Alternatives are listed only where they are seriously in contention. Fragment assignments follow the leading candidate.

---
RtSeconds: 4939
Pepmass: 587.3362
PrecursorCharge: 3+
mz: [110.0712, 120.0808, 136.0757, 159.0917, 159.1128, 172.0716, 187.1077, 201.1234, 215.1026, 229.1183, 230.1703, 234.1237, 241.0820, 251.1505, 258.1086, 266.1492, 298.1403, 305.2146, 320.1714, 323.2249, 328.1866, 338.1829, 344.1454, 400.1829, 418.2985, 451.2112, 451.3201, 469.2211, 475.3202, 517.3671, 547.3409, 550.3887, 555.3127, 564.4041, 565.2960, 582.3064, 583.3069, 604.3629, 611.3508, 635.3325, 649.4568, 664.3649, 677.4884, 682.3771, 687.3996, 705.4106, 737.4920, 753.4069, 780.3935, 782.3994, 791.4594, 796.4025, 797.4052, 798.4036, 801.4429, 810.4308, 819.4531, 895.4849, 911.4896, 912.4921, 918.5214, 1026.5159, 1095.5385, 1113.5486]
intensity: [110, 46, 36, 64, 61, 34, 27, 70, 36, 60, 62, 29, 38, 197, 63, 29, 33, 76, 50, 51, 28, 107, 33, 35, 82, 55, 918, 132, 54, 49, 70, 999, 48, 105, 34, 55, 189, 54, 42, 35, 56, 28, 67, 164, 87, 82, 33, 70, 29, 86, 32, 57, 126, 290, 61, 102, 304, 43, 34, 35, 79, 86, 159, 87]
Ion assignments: y_1 = 451.3201 | y_2 = 550.3887 | y_3 = 649.4568 | b_2 = 251.1505 | b_3 = 338.1829 | b_4 = 469.2211 | b_5 = 582.3064 | b_7 = 796.4025 | b_3-H2O = 320.1714 | b_4-H2O = 451.2112 | int(SV-CO) = 159.1128 | int(SV) = 187.1077 | int(DL-CO) = 201.1234 | int(VD) = 215.1026 | int(DL) = 229.1183 | int(IVD) = 328.1866 | int(DLD) = 344.1454 | imm(H) = 110.0712 | cleaved tag = 305.2146
Proposed peptide: LHSMIVDLDSVVK(tmtpro)
Match confidence: 99%
Theoretical neutral mass: 1758.9874 Da
Precursor error: -0.4 ppm
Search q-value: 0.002
Source protein: MICOS complex subunit Mic60 (Immt, Q3KR86)
Position in protein: 283-295
Precursor neutral mass: 1758.987 Da
Residues whose order the peaks leave open: L1-H2, V6-D7, L8-S10

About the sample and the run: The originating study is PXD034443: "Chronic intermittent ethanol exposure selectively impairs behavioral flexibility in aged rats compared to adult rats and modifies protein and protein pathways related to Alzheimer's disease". The sample was prepared from Rattus norvegicus. Sample details: material: hippocampus; time: young adult (8 weeks old at start); tmt mix: ethanol gavage and water gavage rats; fraction: 1. For digestion, trypsin was used. Recorded on Q Exactive HF.